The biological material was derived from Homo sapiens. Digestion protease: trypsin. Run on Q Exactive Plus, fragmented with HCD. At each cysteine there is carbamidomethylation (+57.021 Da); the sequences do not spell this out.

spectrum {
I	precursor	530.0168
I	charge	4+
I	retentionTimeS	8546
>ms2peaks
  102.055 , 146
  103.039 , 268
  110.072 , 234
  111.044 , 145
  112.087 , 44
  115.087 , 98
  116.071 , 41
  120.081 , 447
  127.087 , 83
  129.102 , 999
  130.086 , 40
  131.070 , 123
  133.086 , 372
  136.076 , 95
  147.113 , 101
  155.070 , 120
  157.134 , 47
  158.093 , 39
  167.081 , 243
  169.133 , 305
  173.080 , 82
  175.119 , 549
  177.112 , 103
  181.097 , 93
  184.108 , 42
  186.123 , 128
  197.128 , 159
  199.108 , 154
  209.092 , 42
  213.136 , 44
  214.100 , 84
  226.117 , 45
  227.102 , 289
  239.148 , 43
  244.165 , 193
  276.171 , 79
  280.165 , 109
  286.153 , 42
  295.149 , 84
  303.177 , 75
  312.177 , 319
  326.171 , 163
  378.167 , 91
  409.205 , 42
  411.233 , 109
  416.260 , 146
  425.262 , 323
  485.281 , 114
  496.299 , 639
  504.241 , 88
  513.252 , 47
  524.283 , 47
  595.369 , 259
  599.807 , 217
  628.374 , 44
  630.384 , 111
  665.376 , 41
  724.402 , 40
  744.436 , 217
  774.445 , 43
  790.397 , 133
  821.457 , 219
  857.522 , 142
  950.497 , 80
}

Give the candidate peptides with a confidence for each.
(ac)-AFKDTGKT(ph)PVEPEVAIHR, 0.90; else (ac)-AFKDT(ph)GKTPVEPEVAIHR, 0.10

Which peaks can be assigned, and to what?
immonium E (102.055); immonium H (110.072); immonium R-NH3 (112.087); immonium F (120.081); y1-NH3 (158.093); y1 (175.119); y3(2+) (213.136); y2-NH3 (295.149); y2 (312.177); int PVE (326.171); y7(2+) (411.233); y3 (425.262); y4 (496.299); b4 (504.241); y5 (595.369); b11-H3PO4(2+) (599.807); y6 (724.402); b7 (790.397); y7 (821.457); y8 (950.497)

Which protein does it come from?
Small ribosomal subunit protein uS10 (RPS20, P60866), residues 2 to 19.